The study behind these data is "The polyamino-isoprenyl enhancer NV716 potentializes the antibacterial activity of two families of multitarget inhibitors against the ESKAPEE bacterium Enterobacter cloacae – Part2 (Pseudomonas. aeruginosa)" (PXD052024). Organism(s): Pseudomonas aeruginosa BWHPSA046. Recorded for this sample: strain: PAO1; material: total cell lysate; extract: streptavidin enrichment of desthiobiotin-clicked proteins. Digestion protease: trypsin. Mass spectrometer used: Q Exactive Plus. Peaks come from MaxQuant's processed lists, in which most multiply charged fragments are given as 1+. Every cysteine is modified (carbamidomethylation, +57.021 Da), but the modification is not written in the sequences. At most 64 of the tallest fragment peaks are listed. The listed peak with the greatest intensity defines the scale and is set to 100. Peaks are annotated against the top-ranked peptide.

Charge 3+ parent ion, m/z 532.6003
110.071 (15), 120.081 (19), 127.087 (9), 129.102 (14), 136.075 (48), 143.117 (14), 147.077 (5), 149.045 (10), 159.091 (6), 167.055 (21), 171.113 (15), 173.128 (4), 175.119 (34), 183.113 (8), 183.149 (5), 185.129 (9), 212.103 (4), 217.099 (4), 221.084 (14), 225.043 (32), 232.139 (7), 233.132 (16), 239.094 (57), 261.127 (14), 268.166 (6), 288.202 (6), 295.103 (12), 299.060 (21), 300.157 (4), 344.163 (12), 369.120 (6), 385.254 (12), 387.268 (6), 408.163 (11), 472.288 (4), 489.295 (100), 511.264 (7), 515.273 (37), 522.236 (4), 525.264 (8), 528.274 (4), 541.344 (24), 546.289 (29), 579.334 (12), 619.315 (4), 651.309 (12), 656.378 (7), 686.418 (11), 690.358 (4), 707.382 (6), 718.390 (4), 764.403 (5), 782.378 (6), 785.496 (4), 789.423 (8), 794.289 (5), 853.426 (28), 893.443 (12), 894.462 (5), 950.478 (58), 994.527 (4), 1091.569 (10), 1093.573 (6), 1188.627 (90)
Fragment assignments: H immonium = 110.071, W immonium = 159.091, y1 = 175.119, a2 = 233.132, b2 = 261.127, y2 = 288.202, b3-CH4SO = 344.163, y3 = 385.254, b3 = 408.163, precursor-CH4SO 3+ = 511.264, y9 2+ = 546.289, y5 = 579.334, y6-NH3 = 690.358, y6 = 707.382, y8 = 994.527, y9 = 1091.569, y10 = 1188.627
ID: M[+15.9949]LM[+15.9949]PPTWQGHPLR
How sure: confident, 99%
Other possibilities: -
Modifications: oxidation on M1 and oxidation on M3
Formula: C71H110N20O18S2
Monoisotopic mass: 1594.7748 Da
Precursor mass error: +2.6 ppm
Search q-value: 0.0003
Neutral mass: 1594.779 Da